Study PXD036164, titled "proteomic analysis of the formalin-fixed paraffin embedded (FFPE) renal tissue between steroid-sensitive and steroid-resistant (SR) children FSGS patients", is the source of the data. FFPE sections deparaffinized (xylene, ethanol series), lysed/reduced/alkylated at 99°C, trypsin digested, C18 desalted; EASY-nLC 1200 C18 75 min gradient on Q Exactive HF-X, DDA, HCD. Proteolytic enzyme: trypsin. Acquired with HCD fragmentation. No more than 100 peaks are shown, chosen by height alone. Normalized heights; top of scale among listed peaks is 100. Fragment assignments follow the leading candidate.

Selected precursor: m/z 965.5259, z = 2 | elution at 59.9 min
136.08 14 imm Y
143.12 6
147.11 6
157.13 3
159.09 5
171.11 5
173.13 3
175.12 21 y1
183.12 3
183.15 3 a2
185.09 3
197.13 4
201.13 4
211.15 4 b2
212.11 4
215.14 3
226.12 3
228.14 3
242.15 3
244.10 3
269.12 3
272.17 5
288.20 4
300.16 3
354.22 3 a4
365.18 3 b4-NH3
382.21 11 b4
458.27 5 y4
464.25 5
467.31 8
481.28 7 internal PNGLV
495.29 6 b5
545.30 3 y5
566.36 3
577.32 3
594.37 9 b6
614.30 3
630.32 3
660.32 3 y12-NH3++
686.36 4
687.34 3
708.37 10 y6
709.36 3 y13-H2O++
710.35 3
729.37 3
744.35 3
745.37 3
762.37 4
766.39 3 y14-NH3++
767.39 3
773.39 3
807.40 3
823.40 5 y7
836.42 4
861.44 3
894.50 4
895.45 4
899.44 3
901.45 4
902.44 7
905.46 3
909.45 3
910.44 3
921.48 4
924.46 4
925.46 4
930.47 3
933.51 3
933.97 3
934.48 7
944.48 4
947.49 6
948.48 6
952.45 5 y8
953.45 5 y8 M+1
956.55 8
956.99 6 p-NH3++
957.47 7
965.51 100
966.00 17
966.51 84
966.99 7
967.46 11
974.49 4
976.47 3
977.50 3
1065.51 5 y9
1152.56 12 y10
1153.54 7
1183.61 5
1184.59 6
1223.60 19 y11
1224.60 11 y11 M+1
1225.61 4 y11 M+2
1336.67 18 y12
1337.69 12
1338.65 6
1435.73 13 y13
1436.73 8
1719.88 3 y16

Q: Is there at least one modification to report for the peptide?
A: Affirmative: deamidation on N12.

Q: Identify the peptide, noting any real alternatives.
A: LPNGLVIASLEN(deam)YSPVSR (99%)

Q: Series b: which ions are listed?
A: b2, b4, b5 and b6.

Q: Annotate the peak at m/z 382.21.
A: The annotation at m/z 382.21 is b4, which stands for the first 4 residues (LPNG), charge 1+.

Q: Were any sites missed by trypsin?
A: Zero missed sites.